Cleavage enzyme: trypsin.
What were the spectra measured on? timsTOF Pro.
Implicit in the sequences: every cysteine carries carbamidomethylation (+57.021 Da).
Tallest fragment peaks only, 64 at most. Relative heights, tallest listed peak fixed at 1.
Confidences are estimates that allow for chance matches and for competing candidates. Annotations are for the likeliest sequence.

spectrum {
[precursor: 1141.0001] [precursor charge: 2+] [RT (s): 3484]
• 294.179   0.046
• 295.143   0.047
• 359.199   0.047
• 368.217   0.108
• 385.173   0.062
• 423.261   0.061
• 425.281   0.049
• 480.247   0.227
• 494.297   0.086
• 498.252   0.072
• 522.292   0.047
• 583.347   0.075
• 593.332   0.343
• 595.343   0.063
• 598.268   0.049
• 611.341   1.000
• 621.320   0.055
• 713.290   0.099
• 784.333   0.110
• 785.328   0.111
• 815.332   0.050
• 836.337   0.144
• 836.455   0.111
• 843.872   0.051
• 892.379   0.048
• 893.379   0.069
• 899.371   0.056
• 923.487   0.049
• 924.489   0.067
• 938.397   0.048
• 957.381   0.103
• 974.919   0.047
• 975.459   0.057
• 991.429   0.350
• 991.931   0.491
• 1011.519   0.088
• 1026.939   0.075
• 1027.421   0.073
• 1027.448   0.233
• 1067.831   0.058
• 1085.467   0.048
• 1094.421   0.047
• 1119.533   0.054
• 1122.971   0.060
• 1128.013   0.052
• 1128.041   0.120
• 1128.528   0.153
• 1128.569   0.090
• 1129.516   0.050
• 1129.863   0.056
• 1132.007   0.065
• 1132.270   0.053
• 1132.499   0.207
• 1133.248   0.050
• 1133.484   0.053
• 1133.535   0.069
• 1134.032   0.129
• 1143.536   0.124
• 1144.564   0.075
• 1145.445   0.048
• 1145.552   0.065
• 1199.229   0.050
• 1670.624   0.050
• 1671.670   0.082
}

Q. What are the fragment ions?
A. y4 at 598.27, y5 at 713.29, y6 at 784.33, y9 at 1027.42, y16^2 at 892.38, y18^2 at 991.43, y19^2 at 1026.94, b5 at 498.25, b6 at 611.34, b8 at 836.46, b9 at 923.49, b5-H2O at 480.25, b6-H2O at 593.33, a6 at 583.35, precursor-H2O^2 at 1132.01, precursor-NH3^2 at 1132.50, internal DAPT at 385.17, y18^2 M+1 at 991.93

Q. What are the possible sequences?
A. LDAPTLPQSSEDAGDADEMYR
Confidence: very high
Other candidates: none found

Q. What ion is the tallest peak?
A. The peak at m/z 611.341 is the ion b6, which here means the first 6 residues (LDAPTL), charge 1+.